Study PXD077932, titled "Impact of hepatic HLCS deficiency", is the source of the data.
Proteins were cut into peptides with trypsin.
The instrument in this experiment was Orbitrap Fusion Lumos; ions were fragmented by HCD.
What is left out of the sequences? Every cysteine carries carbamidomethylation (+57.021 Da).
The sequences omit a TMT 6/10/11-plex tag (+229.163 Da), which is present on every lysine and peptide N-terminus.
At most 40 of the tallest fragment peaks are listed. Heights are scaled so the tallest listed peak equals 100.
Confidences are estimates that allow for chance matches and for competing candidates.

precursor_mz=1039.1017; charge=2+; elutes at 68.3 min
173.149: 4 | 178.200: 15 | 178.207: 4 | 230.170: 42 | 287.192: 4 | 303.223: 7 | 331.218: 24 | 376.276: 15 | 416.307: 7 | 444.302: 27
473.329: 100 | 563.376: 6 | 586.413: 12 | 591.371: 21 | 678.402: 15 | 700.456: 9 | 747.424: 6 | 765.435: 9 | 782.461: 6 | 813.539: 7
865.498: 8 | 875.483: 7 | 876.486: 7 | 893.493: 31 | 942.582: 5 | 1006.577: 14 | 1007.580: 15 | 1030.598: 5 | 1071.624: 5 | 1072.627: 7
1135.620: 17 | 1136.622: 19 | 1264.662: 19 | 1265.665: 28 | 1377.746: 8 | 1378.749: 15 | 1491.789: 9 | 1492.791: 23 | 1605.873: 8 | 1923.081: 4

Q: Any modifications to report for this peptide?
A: The answer is no.

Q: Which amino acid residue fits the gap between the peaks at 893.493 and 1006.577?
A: Measured gap 113.084 versus residue mass 113.084: a match to leucine or isoleucine (L/I).

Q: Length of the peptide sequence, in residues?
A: Length: 14 residues.

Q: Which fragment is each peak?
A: 473.33 = y2; 230.17 = whole tag; 893.49 = b6; 1265.67 = b9 M+1; 444.30 = b2; 331.22 = b1; 591.37 = b3; 1136.62 = b8 M+1; 1264.66 = b9; 1135.62 = b8; 1007.58 = b7 M+1; 678.40 = b4; 376.28 = y1; 1006.58 = b7; 586.41 = y3; 700.46 = y4; 765.44 = b5; 1491.79 = b11; 865.50 = a6; 1377.75 = b10; 416.31 = a2; 303.22 = a1; 813.54 = y5; 876.49 = b6-H2O M+1; 875.48 = b6-H2O; 1072.63 = y7 M+1; 563.38 = a3; 747.42 = b5-H2O; 1071.62 = y7; 942.58 = y6

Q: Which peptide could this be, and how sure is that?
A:
- TLFSSQIEELNLPK: 99%

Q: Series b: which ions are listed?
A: b1, b2, b3, b4, b5, b6, b7, b8, b9, b10 and b11.

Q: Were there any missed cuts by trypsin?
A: None were missed.

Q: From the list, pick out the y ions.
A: y1, y2, y3, y4, y5, y6 and y7.

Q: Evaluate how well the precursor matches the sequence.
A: The theoretical value, m/z 1039.1009, yields a relative error of +0.8 ppm.